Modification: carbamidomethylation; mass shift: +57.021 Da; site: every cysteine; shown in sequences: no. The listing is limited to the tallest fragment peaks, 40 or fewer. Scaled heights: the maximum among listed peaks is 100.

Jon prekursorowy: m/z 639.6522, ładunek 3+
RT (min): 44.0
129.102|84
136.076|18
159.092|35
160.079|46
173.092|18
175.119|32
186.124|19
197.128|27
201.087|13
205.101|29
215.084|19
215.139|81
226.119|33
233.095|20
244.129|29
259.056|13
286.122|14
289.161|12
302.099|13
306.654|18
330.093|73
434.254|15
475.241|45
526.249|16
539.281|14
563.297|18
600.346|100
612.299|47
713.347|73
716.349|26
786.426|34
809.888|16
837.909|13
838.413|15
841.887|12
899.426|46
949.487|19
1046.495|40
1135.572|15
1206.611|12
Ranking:
- EIDKAEGKFWTHWNR (0.99)
PTMs: none
Chemical formula: C88H125N25O24
Mass error: +1.0 ppm
Matched intensity: 42%
Backbone bonds with an ion: 9 of 14
Measured neutral mass: 1915.935 Da
Residues whose order the peaks leave open: E1-I2, D3-K4, A5-K8
Peak assignments: a2 = 215.139; y5 = 713.347; y4 = 612.299; y6 = 899.426; y3 = 475.241; y7 = 1046.495; W immonium = 159.092; y1 = 175.119; y11++ = 716.349; y4++ = 306.654; int(KFWT) = 563.297; y13++ isotope = 838.413; b5-H2O = 539.281; y13++ = 837.909; y2 = 289.161

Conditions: Origin (species): Homo sapiens. Proteolytic enzyme: trypsin. The method of fragmentation was HCD.